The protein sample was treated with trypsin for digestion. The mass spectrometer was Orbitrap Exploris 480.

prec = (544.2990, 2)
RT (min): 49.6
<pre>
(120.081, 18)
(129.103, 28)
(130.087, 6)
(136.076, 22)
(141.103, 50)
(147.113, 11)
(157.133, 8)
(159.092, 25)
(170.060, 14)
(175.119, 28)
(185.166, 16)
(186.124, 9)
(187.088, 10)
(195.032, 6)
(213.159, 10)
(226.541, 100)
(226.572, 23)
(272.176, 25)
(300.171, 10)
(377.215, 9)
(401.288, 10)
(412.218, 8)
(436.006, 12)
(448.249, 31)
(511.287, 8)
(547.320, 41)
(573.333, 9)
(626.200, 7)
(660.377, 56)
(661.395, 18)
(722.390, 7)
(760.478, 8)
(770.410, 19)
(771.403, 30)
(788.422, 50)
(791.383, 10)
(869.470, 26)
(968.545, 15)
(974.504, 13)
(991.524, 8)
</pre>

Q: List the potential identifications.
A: IWQSGDIIR
Certainty: confident
Lower-ranked matches: n/a

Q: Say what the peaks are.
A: 159.09: imm. W, 175.12: y1, 272.18: a2, 300.17: b2, 401.29: y3, 573.33: y5, 660.38: y6, 770.41: y7-H2O, 771.40: y7-NH3, 788.42: y7, 974.50: y8
Probable co-eluting peptide: TSGLKPDAVVIVATTR, charge 3, m/z 543.32; its peaks: 377.22: y3, 448.25: y4, 547.32: y5, 869.47: b9, 968.55: b10